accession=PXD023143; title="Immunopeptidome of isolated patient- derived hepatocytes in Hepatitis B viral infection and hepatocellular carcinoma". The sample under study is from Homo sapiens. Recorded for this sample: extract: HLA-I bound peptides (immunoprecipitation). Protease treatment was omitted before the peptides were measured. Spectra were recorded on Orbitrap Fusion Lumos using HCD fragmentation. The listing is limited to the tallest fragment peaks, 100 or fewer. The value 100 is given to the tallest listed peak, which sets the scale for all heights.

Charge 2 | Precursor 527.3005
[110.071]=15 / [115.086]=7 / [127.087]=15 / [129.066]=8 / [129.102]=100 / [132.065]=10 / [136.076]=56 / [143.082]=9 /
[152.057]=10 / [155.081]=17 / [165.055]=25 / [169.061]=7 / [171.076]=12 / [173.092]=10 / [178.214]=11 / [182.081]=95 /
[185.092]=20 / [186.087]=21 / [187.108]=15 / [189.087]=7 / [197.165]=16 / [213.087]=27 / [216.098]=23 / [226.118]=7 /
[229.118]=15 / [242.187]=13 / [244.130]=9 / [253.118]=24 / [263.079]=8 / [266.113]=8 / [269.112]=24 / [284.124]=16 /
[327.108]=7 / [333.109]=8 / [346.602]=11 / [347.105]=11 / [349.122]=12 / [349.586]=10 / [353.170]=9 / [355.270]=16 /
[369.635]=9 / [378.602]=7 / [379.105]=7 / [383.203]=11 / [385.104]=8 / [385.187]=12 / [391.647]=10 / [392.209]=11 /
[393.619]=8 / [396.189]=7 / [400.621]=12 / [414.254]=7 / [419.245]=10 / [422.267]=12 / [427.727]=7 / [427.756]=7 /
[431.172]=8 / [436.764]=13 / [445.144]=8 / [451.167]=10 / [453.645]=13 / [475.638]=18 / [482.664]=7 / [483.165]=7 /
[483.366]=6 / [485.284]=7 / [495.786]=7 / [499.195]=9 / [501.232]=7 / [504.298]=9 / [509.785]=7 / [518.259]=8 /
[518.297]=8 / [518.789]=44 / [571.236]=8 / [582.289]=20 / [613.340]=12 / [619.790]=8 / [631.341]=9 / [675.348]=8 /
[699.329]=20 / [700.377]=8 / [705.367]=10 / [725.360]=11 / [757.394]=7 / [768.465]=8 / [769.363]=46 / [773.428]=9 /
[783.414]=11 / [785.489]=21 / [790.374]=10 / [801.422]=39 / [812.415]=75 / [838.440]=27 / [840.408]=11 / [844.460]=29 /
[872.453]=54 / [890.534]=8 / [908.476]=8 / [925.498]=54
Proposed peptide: KLLKTSNSY
Match confidence: confident, 99%
Lower-ranked matches: -
Modifications: none | Monoisotopic mass: 1052.5866 Da | Share of listed intensity explained: 30% | Bond coverage: 6 of 8 | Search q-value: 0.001 | From protein: AP-1 complex subunit gamma-1 (AP1G1, O43747) | Organism: Homo sapiens | Neutral mass: 1052.586 Da | Residues the ladder does not order: T5-N7
Annotation: {"y1 +Y": 182.081, "y2 +S": 269.112, "y5 +TSN": 571.236, "y6 +K": 699.329, "y7 +L": 812.415, "y8 +L": 925.498, "b2 +KL": 242.187, "b3 +L": 355.270, "b4 +K": 483.366, "b7 +TSN": 785.489, "b8++ +S": 436.764, "y8-NH3": 908.476, "b7-NH3": 768.465, "b8-H2O++": 427.756, "parent-H2O++": 518.297, "parent-NH3++": 518.789, "Y immonium": 136.076}
Probably mixed in: SQIRQSTAY, charge 2, m/z 527.27; its peaks: b2 216.098, y2 253.118, b4 485.284, b5 613.340, b6 700.377, y6 725.360, b7 801.422, y7 838.440, b8 872.453